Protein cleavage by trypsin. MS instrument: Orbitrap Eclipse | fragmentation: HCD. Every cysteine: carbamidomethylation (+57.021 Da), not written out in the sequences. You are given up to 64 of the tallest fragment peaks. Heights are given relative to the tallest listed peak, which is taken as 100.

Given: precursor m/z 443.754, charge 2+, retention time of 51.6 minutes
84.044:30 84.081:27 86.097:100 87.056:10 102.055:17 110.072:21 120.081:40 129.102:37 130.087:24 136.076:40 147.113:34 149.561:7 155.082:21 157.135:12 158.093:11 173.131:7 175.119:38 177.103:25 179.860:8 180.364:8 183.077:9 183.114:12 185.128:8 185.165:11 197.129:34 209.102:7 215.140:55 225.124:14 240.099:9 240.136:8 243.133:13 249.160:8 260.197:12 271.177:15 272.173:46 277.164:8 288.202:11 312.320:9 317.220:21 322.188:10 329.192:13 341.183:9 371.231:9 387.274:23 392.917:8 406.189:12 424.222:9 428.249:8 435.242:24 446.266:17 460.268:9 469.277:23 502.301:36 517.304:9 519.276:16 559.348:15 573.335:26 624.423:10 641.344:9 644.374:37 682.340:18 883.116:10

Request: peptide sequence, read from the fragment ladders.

The precursor m/z of 443.754 at charge 2+ translates to a neutral mass of 885.493 Da.

Start at 19.018 (water plus a proton) and follow the y series from the C-terminus:
y1 175.119: +156.101 = R
y2 288.202: +113.083 = L/I
y3 387.274: +99.072 = V
y4 502.301: +115.027 = D
y5 573.335: +71.034 = A
y6 644.374: +71.039 = A
What is left from the last y ion to MH+: 242.13 = tentatively E + L/I, or K + N, order unknown

Reading, N- to C-terminus: {242.13}AADVLR (unresolved stretches are given as masses). Any L could be I.

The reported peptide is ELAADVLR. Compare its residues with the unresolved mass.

EL weighs 242.127, for the gap of 242.13.
The whole peptide comes to 885.492 Da, against 885.493 measured.

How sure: firm, 99%
Peak assignments:
  84.044 imm E-H2O
  86.097 imm L/I
  102.055 a1
  158.093 y1-NH3
  175.119 y1
  215.140 a2
  225.124 b2-H2O
  243.133 b2
  271.177 y2-NH3
  288.202 y2
  387.274 y3
  435.242 precursor-NH3++
  502.301 y4
  573.335 y5
  644.374 y6